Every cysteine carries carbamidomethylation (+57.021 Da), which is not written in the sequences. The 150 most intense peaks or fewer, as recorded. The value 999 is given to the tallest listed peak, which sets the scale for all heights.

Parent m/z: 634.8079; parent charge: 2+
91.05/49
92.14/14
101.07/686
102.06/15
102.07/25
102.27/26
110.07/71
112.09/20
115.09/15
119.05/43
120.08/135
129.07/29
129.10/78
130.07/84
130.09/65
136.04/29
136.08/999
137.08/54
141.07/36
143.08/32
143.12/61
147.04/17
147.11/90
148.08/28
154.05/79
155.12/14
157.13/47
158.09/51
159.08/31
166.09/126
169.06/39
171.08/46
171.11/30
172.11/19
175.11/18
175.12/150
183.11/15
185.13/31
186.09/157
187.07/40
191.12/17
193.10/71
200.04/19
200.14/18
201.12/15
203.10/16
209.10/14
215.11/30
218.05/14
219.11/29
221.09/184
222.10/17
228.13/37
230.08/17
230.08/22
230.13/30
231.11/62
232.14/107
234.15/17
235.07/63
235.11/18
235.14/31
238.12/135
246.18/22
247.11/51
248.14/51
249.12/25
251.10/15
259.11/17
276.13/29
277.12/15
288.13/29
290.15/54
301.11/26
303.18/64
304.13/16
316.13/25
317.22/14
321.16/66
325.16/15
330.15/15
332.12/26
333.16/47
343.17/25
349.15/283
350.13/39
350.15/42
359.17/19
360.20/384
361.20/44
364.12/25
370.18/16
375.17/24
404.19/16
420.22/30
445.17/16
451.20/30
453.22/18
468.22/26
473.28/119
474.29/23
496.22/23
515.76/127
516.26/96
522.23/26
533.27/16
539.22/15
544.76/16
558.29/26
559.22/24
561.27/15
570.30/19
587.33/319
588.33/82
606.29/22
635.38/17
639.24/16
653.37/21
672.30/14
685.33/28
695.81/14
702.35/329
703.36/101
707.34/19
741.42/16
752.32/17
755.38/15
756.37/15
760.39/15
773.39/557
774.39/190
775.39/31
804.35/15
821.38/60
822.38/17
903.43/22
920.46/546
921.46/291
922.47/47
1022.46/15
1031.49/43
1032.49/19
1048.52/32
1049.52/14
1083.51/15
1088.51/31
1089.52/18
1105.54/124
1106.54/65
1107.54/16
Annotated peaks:
175.12 y1 +R
232.14 y2 +G
303.18 y3 +A
360.20 y4 +G
473.28 y5 +I
587.33 y6 +N
702.35 y7 +D
773.39 y8 +A
920.46 y9 +F
1048.52 y10 +Q
1105.54 y11 +G
221.09 b2 +YG
349.15 b3 +Q
496.22 b4 +F
158.09 y1-NH3
215.11 y2-NH3
343.17 y4-NH3
570.30 y6-NH3
685.33 y7-NH3
755.38 y8-H2O
756.37 y8-NH3
903.43 y9-NH3
1031.49 y10-NH3
515.76 y10-H2O^2+
1088.51 y11-NH3
544.76 y11-NH3^2+
332.12 b3-NH3
193.10 a2
321.16 a3
468.22 a4
129.07 int. GA
143.12 int. IG-CO
159.08 int. AD-CO
171.11 int. IG
186.09 int. GQ
187.07 int. AD
191.12 int. FA-CO
200.14 int. NI-CO
219.11 int. FA
228.13 int. NI
230.08 int. DN
248.14 int. QF-CO
276.13 int. QF
301.11 int. ADN
333.16 int. GQF
404.19 int. GQFA
101.07 Q immonium
112.09 R-NH3 immonium
120.08 F immonium
136.08 Y immonium
102.07 Q immonium isotope
137.08 Y immonium isotope
222.10 b2 isotope
350.15 b3 isotope
361.20 y4 isotope
474.29 y5 isotope
516.26 y10-H2O^2+ isotope
588.33 y6 isotope
703.36 y7 isotope
774.39 y8 isotope
775.39 y8 2nd isotope
921.46 y9 isotope
922.47 y9 2nd isotope
1032.49 y10-NH3 isotope
1049.52 y10 isotope
1089.52 y11-NH3 isotope
1106.54 y11 isotope
1107.54 y11 2nd isotope
Suggested sequence: YGQFADNIGAGR - confident
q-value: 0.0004; From protein: Chorismate synthase (aroC, A3DDD8)

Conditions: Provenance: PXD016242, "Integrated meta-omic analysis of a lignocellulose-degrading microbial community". Conditions of this sample: organism: SEM1b microbial consortium (Ruminiclostridium thermocellum, Coprothermobacter proteolyticus, Methanothermobacter thermautotrophicus and others); material: cells from culture; medium: spruce cellulose medium; time: 38 h. Enzyme: trypsin. Peptides were fragmented with HCD and the spectra were recorded on Q Exactive.